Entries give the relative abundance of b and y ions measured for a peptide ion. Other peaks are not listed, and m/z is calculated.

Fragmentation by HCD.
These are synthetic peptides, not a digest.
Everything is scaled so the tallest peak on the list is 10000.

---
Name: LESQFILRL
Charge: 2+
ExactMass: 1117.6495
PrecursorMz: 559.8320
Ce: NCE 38
mz: [876.530, 661.440, 243.134, 1005.573, 514.371, 401.287, 789.498, 288.203, 132.102, 987.562, 330.166, 503.290]
int: [10000, 5435, 3201, 2996, 2314, 2260, 1626, 1267, 1255, 1048, 298, 217]
label: ["y7+", "y5+", "b2+", "y8+", "y4+", "y3+", "y6+", "y2+", "y1+", "b8+", "b3+", "y8++"]

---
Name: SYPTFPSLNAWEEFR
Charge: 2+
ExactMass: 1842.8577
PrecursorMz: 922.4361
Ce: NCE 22
mz: [797.388, 1248.601, 596.271, 698.338, 1395.669, 1593.770, 624.804, 951.432, 449.203, 1496.717, 251.103, 1151.548, 766.352, 837.389, 878.920, 348.155, 580.273, 893.440, 322.187, 1064.516, 451.230, 175.119, 693.324, 748.862, 1393.642, 1264.600, 1007.483, 1669.753, 1078.520, 780.356]
int: [10000, 4219, 742, 580, 357, 266, 260, 234, 192, 183, 168, 167, 126, 106, 101, 84, 80, 76, 72, 62, 50, 39, 37, 36, 32, 30, 17, 16, 15, 14]
label: ["y13++", "y10+", "b5+", "y11++", "y11+", "y13+", "y10++", "y7+", "b4+", "y12+", "b2+", "y9+", "y5+", "y6+", "y14++", "b3+", "y4+", "b8+", "y2+", "y8+", "y3+", "y1+", "b6+", "y12++", "b12+", "b11+", "b9+", "b14+", "b10+", "b7+"]

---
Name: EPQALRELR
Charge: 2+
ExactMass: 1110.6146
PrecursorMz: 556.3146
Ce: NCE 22
mz: [491.793, 288.203, 824.426, 175.119, 937.510, 443.267, 539.282, 417.246, 695.383]
int: [10000, 3245, 2124, 407, 217, 213, 188, 117, 78]
label: ["y8++", "y2+", "b7+", "y1+", "b8+", "y7++", "b5+", "y3+", "b6+"]

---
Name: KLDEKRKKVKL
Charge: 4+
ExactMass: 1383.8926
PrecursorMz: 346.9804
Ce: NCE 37
mz: [572.364, 260.197, 132.102, 357.213, 898.547, 450.329, 514.851, 563.359, 487.360, 359.265]
int: [10000, 7982, 6133, 2646, 2608, 2479, 2156, 1538, 1309, 1113]
label: ["y9++", "y2+", "y1+", "b3+", "b7+", "y7++", "y8++", "b9++", "y4+", "y3+"]